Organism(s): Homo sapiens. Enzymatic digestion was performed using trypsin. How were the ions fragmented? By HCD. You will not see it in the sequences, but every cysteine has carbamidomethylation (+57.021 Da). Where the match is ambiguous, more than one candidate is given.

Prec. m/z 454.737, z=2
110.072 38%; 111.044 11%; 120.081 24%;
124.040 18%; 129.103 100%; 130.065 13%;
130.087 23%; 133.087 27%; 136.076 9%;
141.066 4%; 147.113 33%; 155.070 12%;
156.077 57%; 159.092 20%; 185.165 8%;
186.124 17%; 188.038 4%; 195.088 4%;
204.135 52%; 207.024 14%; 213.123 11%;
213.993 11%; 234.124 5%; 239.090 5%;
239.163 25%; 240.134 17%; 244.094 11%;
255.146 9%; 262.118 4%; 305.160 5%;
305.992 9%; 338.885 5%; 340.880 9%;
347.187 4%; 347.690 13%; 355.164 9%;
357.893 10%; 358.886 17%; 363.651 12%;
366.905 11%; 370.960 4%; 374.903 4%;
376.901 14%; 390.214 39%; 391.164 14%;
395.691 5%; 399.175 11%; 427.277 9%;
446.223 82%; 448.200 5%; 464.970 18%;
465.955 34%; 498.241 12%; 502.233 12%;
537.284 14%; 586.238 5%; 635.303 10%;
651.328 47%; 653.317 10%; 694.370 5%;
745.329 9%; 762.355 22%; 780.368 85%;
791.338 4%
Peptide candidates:
- KENFWGK (confident, 99%)
Modified residues: none; Chemical formula: C43H61N11O11; Theoretical neutral mass: 907.4552 Da; Backbone bonds with an ion: 6 of 6; From protein: Nuclear protein MDM1 (MDM1, Q8TC05); Organism: Homo sapiens; Residues whose order the peaks leave open: none
Explained peaks: 120.081 -> Imm-F, 129.103 -> y1-H2O, 130.087 -> y1-NH3, 147.113 -> y1, 159.092 -> Imm-W, 186.124 -> y2-H2O, 204.135 -> y2, 234.124 -> int(NF-CO), 240.134 -> b2-H2O, 244.094 -> int(EN), 262.118 -> int(NF), 355.164 -> b3-NH3, 390.214 -> y3, 391.164 -> int(ENF), 446.223 -> precursor-NH3++, 448.200 -> int(NFW), 502.233 -> b4-NH3, 537.284 -> y4, 651.328 -> y5, 745.329 -> b6-NH3, 762.355 -> b6, 780.368 -> y6